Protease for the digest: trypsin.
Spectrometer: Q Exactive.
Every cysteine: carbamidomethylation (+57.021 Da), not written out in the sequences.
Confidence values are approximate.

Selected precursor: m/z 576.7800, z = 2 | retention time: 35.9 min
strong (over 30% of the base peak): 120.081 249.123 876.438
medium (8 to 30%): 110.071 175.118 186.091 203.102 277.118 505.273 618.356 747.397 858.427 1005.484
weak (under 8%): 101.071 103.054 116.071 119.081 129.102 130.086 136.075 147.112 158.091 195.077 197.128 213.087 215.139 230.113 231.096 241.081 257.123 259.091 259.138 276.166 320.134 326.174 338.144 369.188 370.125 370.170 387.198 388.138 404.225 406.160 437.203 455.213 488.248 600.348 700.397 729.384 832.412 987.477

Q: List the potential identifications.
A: FEEEITQTR
Certainty: 0.99

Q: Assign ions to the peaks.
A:
101.071: immonium Q
120.081: immonium F
158.091: y(1)-NH3
175.118: y(1)
197.128: int(IT-H2O)
215.139: int(IT)
230.113: int(TQ)
231.096: int(EE-CO)
241.081: int(EE-H2O)
249.123: a(2)
259.091: int(EE)
259.138: y(2)-NH3
276.166: y(2)
277.118: b(2)
387.198: y(3)-NH3
404.225: y(3)
406.160: b(3)
488.248: y(4)-NH3
505.273: y(4)
600.348: y(5)-H2O
618.356: y(5)
729.384: y(6)-H2O
747.397: y(6)
858.427: y(7)-H2O
876.438: y(7)
987.477: y(8)-H2O
1005.484: y(8)

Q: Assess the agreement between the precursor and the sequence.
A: Taking 576.7802 as the calculated m/z, the error equals -0.4 ppm.

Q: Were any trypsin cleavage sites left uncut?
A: No missed sites.

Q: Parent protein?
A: Peptide chain release factor 1 (prfA, A0AA87NP85, Treponema medium), residues 54 to 62.

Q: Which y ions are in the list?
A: y1, y2, y3, y4, y5, y6, y7 and y8.